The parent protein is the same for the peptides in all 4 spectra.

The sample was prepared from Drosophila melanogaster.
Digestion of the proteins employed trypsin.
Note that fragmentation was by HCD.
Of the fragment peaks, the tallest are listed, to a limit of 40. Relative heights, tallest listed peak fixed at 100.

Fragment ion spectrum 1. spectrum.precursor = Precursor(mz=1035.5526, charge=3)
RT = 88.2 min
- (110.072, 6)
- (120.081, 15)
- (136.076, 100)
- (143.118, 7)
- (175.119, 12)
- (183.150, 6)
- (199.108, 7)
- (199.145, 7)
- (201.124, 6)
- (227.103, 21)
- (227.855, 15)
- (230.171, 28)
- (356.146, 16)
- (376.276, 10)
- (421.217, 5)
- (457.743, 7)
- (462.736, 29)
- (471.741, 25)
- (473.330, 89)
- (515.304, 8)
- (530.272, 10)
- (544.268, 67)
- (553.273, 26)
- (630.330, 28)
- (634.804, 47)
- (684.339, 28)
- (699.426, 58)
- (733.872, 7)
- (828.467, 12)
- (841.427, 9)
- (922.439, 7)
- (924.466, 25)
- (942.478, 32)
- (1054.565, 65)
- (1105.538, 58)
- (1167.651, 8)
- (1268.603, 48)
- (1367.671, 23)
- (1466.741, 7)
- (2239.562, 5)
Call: [+229.1629]-LGDDPNTYYVVATSLVIPEEPEPK[+229.1629]
Confidence in the match: 99%
Other contenders: none
Fragment ions:
- (110.072, 6) "?"
- (120.081, 15) "?"
- (136.076, 100) "Imm-Y"
- (143.118, 7) "?"
- (175.119, 12) "?"
- (183.150, 6) "?"
- (199.108, 7) "internal PE-28"
- (199.145, 7) "internal VV"
- (201.124, 6) "internal SL"
- (227.103, 21) "internal PE"
- (227.855, 15) "?"
- (230.171, 28) "tag ion"
- (356.146, 16) "internal PEE"
- (376.276, 10) "y(1)"
- (421.217, 5) "?"
- (457.743, 7) "?"
- (462.736, 29) "?"
- (471.741, 25) "?"
- (473.330, 89) "y(2)"
- (515.304, 8) "b(3)"
- (530.272, 10) "?"
- (544.268, 67) "?"
- (553.273, 26) "?"
- (630.330, 28) "b(4)"
- (634.804, 47) "?"
- (684.339, 28) "?"
- (699.426, 58) "y(4)"
- (733.872, 7) "?"
- (828.467, 12) "y(5)"
- (841.427, 9) "b(6)"
- (922.439, 7) "?"
- (924.466, 25) "b(7)-18"
- (942.478, 32) "b(7)"
- (1054.565, 65) "y(7)"
- (1105.538, 58) "b(8)"
- (1167.651, 8) "y(8)"
- (1268.603, 48) "b(9)"
- (1367.671, 23) "b(10)"
- (1466.741, 7) "b(11)"
- (2239.562, 5) "?"

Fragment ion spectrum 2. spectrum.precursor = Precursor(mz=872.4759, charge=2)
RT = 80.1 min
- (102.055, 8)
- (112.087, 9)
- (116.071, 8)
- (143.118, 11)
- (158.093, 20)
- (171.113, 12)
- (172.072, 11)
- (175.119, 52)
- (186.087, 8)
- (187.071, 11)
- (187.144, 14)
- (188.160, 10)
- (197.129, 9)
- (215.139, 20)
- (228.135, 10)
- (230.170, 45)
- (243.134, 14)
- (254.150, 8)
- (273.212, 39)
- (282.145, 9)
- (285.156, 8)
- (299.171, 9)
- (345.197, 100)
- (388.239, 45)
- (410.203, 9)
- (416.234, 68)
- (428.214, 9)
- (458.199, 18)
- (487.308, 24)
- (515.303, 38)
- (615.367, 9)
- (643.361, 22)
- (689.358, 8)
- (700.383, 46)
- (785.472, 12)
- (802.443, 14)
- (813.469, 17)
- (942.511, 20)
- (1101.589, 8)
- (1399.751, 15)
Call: [+229.1629]-DAVQGLELTLNGER
Confidence in the match: 99%
Other contenders: none
Fragment ions:
- (102.055, 8) "Imm-E"
- (112.087, 9) "Imm-R-17"
- (116.071, 8) "?"
- (143.118, 11) "internal AV-28"
- (158.093, 20) "y(1)-17"
- (171.113, 12) "internal AV"
- (172.072, 11) "internal NG"
- (175.119, 52) "y(1)"
- (186.087, 8) "internal QG"
- (187.071, 11) "internal GE"
- (187.144, 14) "internal LT-28"
- (188.160, 10) "?"
- (197.129, 9) "internal LT-18"
- (215.139, 20) "internal LT"
- (228.135, 10) "internal VQ"
- (230.170, 45) "tag ion"
- (243.134, 14) "internal LE"
- (254.150, 8) "?"
- (273.212, 39) "?"
- (282.145, 9) "?"
- (285.156, 8) "internal VQG"
- (299.171, 9) "internal AVQ"
- (345.197, 100) "b(1)"
- (388.239, 45) "a(2)"
- (410.203, 9) "?"
- (416.234, 68) "b(2)"
- (428.214, 9) "internal QGLE"
- (458.199, 18) "y(4)-17"
- (487.308, 24) "a(3)"
- (515.303, 38) "b(3)"
- (615.367, 9) "a(4)"
- (643.361, 22) "b(4)"
- (689.358, 8) "y(6)"
- (700.383, 46) "b(5)"
- (785.472, 12) "a(6)"
- (802.443, 14) "y(7)"
- (813.469, 17) "b(6)"
- (942.511, 20) "b(7)"
- (1101.589, 8) "y(10)"
- (1399.751, 15) "y(13)"

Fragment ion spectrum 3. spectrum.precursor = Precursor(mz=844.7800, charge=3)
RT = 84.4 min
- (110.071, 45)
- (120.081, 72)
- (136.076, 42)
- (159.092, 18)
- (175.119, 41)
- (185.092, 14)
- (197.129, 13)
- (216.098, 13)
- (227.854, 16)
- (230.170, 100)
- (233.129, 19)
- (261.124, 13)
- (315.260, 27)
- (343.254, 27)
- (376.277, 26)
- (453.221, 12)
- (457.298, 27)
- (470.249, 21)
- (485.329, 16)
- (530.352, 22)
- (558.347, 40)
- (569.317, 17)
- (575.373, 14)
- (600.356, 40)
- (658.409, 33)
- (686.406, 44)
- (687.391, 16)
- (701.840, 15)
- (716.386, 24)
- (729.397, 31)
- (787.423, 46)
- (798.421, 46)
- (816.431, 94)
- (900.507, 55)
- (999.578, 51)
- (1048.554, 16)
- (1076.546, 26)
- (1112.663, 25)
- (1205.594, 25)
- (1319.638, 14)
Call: [+229.1629]-VGVDESPYENTLVLAFVGHTR
Confidence in the match: 99%
Other contenders: none
Fragment ions:
- (110.071, 45) "Imm-H"
- (120.081, 72) "Imm-F"
- (136.076, 42) "Imm-Y"
- (159.092, 18) "?"
- (175.119, 41) "y(1)"
- (185.092, 14) "internal SP"
- (197.129, 13) "?"
- (216.098, 13) "internal NT"
- (227.854, 16) "?"
- (230.170, 100) "tag ion"
- (233.129, 19) "internal PY-28"
- (261.124, 13) "internal PY"
- (315.260, 27) "?"
- (343.254, 27) "?"
- (376.277, 26) "?"
- (453.221, 12) "y(4)-17"
- (457.298, 27) "?"
- (470.249, 21) "y(4)"
- (485.329, 16) "b(3)"
- (530.352, 22) "?"
- (558.347, 40) "?"
- (569.317, 17) "y(5)"
- (575.373, 14) "?"
- (600.356, 40) "b(4)"
- (658.409, 33) "?"
- (686.406, 44) "?"
- (687.391, 16) "?"
- (701.840, 15) "?"
- (716.386, 24) "y(6)"
- (729.397, 31) "b(5)"
- (787.423, 46) "y(7)"
- (798.421, 46) "b(6)-18"
- (816.431, 94) "b(6)"
- (900.507, 55) "y(8)"
- (999.578, 51) "y(9)"
- (1048.554, 16) "a(8)"
- (1076.546, 26) "b(8)"
- (1112.663, 25) "y(10)"
- (1205.594, 25) "b(9)"
- (1319.638, 14) "b(10)"

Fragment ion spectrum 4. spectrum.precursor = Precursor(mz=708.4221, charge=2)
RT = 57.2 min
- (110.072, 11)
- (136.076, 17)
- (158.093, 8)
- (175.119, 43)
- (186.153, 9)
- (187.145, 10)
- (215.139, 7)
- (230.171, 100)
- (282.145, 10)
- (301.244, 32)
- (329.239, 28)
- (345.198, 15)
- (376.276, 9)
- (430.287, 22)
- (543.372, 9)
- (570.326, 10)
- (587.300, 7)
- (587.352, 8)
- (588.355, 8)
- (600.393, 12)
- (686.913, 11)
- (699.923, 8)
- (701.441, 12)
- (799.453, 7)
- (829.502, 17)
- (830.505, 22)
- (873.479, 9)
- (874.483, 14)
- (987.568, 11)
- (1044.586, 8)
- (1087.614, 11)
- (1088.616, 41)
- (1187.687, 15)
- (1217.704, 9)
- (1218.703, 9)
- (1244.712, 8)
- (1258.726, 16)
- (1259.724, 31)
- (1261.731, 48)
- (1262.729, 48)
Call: [+229.1629]-VTLGTQPTTLR
Confidence in the match: 99%
Other contenders: none
Fragment ions:
- (110.072, 11) "?"
- (136.076, 17) "?"
- (158.093, 8) "y(1)-17"
- (175.119, 43) "y(1)"
- (186.153, 9) "?"
- (187.145, 10) "?"
- (215.139, 7) "?"
- (230.171, 100) "tag ion"
- (282.145, 10) "?"
- (301.244, 32) "a(1)"
- (329.239, 28) "b(1)"
- (345.198, 15) "?"
- (376.276, 9) "?"
- (430.287, 22) "b(2)"
- (543.372, 9) "b(3)"
- (570.326, 10) "y(5)-17"
- (587.300, 7) "?"
- (587.352, 8) "y(5)"
- (588.355, 8) "?"
- (600.393, 12) "b(4)"
- (686.913, 11) "?"
- (699.923, 8) "?"
- (701.441, 12) "b(5)"
- (799.453, 7) "?"
- (829.502, 17) "b(6)"
- (830.505, 22) "?"
- (873.479, 9) "y(8)"
- (874.483, 14) "?"
- (987.568, 11) "?"
- (1044.586, 8) "?"
- (1087.614, 11) "y(10)"
- (1088.616, 41) "?"
- (1187.687, 15) "?"
- (1217.704, 9) "?"
- (1218.703, 9) "?"
- (1244.712, 8) "?"
- (1258.726, 16) "?"
- (1259.724, 31) "?"
- (1261.731, 48) "?"
- (1262.729, 48) "?"

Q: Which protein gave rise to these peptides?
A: DNA damage-binding protein 1 (pic, Q9XYZ5).

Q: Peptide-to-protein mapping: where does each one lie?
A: VGVDESPYENTLVLAFVGHTR (413-433), VTLGTQPTTLR (628-638), LGDDPNTYYVVATSLVIPEEPEPK (822-845), DAVQGLELTLNGER (1108-1121).

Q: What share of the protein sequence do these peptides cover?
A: Coverage 6% (70/1140 residues).